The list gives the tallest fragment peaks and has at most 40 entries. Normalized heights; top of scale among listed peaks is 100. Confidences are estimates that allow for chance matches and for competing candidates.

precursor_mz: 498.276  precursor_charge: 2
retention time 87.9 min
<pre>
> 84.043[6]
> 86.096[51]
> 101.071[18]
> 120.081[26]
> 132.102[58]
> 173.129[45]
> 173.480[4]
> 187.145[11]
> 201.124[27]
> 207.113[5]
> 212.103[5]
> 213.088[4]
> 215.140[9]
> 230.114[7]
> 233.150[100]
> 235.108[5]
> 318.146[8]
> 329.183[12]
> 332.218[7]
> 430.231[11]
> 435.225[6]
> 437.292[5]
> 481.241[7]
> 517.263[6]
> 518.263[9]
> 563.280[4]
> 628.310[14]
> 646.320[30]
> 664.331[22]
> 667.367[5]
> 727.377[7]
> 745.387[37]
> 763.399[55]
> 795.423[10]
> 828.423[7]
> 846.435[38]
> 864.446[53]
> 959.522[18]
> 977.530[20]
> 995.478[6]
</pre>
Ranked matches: {"SLQTSFVTL": "firm"}
Modifications: none; Elemental formula: C45H74N10O15; Monoisotopic mass: 994.5335 Da; Bonds covered: 7 of 8; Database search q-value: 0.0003; Protein: V-type proton ATPase subunit D (ATP6V1D, Q9Y5K8); Residues: 150-158; Precursor neutral mass: 994.537 Da
Assignments:
84.043	imm. Q-17
86.096	imm. L/I
101.071	imm. Q
120.081	imm. F
132.102	y1
173.129	a2
201.124	b2
207.113	SF-28 internal
212.103	QT-18 internal
215.140	y2-18
230.114	QT internal
233.150	y2
235.108	SF internal
329.183	b3
332.218	y3
430.231	b4
435.225	TSFV internal
517.263	b5
646.320	b6-18
664.331	b6
667.367	y6
745.387	b7-18
763.399	b7
795.423	y7
846.435	b8-18
864.446	b8

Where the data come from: The origin of the sample is Homo sapiens. Recorded for this sample: run type: fraction series; strain: SK-N-MC expressing HLA-A*02:01; material: cells; health: Ewing sarcoma; treatment: untreated; extract: HLA class I peptides (bb7.2 immunoprecipitation); fraction: 7. No protease was added before measurement. Measurements were performed with Orbitrap Fusion as the instrument.